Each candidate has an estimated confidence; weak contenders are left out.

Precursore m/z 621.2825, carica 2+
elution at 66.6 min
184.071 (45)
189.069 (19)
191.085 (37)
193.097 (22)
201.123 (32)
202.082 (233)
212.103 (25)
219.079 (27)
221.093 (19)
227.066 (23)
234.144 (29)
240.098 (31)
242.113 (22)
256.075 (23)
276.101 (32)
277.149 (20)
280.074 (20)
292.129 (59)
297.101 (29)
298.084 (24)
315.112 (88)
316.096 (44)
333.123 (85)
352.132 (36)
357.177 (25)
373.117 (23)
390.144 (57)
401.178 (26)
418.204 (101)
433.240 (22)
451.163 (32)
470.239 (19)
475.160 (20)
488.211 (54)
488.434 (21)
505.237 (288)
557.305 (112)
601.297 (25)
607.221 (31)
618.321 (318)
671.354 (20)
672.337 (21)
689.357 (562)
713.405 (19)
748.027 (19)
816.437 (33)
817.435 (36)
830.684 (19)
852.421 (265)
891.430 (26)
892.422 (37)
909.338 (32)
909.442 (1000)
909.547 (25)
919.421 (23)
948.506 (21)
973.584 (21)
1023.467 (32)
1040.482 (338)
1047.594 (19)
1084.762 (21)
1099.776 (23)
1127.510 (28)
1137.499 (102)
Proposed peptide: NSMGYALSGGER
Confidence in the match: 99%
Runners-up: -
Modifications: none
Calculated monoisotopic mass: 1240.5506 Da
Mass error: -0.2 ppm
Explained intensity: 80%
Bonds covered: 8 of 11
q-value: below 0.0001
Protein: ABC transporter, ATP-binding protein (CT1901, Q8KB88)
Protein positions: 135-146
Species: Chlorobaculum tepidum
Stretches of unproven order: G9-R12
Fragment matches:
- 184.071: b_2-H2O
- 189.069: MG internal
- 191.085: SM-CO internal
- 193.097: GY-CO internal
- 201.123: LS internal
- 202.082: b_2
- 219.079: SM internal
- 221.093: GY internal
- 276.101: SMG internal
- 292.129: GYA internal
- 315.112: b_3-H2O
- 316.096: b_3-NH3
- 333.123: b_3
- 352.132: MGY internal
- 373.117: b_4-NH3
- 390.144: b_4
- 401.178: y_4-NH3
- 418.204: y_4
- 488.211: y_5-NH3
- 505.237: y_5
- 601.297: y_6-NH3
- 607.221: b_6-NH3
- 618.321: y_6
- 672.337: y_7-NH3
- 689.357: y_7
- 852.421: y_8
- 891.430: y_9-H2O
- 892.422: y_9-NH3
- 909.442: y_9
- 1040.482: y_10
- 1127.510: y_11

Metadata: Sample source (organism): Chlorobaculum tepidum TLS. Recorded for this sample: material: whole cell lysate; time: 40 hours post incubation. Digestion enzyme: trypsin. Fragmentation by HCD.